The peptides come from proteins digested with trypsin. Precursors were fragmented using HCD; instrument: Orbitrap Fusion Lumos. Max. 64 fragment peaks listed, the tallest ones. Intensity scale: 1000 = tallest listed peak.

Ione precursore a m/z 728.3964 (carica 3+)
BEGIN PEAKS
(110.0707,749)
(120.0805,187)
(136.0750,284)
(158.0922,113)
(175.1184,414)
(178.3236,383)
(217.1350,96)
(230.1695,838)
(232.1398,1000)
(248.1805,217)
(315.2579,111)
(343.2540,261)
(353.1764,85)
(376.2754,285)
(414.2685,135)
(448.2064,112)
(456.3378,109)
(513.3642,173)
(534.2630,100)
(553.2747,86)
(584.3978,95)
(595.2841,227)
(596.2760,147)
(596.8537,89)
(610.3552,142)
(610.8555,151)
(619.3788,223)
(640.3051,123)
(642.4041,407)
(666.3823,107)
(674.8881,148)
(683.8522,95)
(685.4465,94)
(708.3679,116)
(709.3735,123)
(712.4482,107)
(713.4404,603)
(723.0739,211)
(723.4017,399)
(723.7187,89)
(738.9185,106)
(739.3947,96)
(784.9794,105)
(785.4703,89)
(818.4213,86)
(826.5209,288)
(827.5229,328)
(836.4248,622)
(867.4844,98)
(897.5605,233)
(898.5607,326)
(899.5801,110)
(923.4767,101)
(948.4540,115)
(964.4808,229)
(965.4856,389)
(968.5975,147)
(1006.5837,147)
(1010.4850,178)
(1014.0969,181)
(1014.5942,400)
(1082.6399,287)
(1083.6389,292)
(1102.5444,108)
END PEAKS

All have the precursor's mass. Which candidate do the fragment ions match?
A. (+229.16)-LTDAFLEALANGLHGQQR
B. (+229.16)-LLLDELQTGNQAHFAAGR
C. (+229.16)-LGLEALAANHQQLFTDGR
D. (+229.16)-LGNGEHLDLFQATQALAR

C.

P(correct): 0.99
Ion assignments:
| m/z | ion |
|---|---|
| 175.12 | y1 |
| 232.14 | y2 |
| 595.28 | y5 |
| 708.37 | y6 |
| 836.42 | y7 |
| 964.48 | y8 |
| 343.25 | b1 |
| 513.36 | b3 |
| 642.40 | b4 |
| 713.44 | b5 |
| 826.52 | b6 |
| 897.56 | b7 |
| 968.60 | b8 |
| 1082.64 | b9 |
| 610.36 | b10^2+ |
| 158.09 | y1-NH3 |
| 818.42 | y7-H2O |
| 315.26 | a1 |
| 685.45 | a5 |
| 110.07 | imm H |
| 120.08 | imm F |
| 230.17 | whole tag |
| 610.86 | b10^2+ M+1 |
| 1083.64 | b9 M+1 |